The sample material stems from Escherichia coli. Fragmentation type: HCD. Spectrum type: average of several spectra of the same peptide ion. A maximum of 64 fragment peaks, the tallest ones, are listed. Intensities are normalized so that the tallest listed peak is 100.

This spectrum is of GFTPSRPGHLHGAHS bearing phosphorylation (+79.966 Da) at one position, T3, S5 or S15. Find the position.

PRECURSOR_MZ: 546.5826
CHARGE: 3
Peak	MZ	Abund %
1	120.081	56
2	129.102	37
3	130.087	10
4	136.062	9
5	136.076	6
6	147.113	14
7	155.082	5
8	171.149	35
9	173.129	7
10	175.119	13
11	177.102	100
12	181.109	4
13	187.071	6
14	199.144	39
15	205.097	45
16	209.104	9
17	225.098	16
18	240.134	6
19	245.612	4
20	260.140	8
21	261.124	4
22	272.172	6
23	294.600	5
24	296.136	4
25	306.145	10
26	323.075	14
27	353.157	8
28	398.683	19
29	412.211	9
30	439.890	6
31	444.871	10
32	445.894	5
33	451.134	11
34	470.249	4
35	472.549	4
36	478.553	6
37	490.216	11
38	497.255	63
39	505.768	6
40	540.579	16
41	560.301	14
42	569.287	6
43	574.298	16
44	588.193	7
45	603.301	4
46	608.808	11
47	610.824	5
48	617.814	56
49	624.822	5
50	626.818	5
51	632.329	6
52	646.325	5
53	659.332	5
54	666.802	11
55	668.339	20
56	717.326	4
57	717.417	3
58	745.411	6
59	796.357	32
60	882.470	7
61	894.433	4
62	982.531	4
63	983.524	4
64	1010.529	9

The ions y2 at 323.075, y4 at 451.134 and y5 at 588.193 fit S15 and not S5. Evidence: y2 at 323.075, y4 at 451.134 and y12^2 at 666.802. Fits S15. Does not fit T3. It is on S15, making the peptide GFTPSRPGHLHGAHS(ph).

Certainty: firm, 99%
Assigned peaks:
323.08	y2
451.13	y4
588.19	y5
294.60	y5^2
666.80	y12^2
444.87	y12^3
717.33	y13^2
478.55	y13^3
205.10	b2
306.15	b3
646.33	b6
225.10	y2-H3PO4
296.14	y3-H3PO4
353.16	y4-H3PO4
245.61	y5-H3PO4^2
603.30	y6-H3PO4
894.43	y9-H3PO4
569.29	y11-H3PO4^2
617.81	y12-H3PO4^2
668.34	y13-H3PO4^2
177.10	a2
540.58	precursor-H2O^3
155.08	internal PG
181.11	internal AH-CO
209.10	internal AH
632.33	internal PSRPGH
120.08	immonium F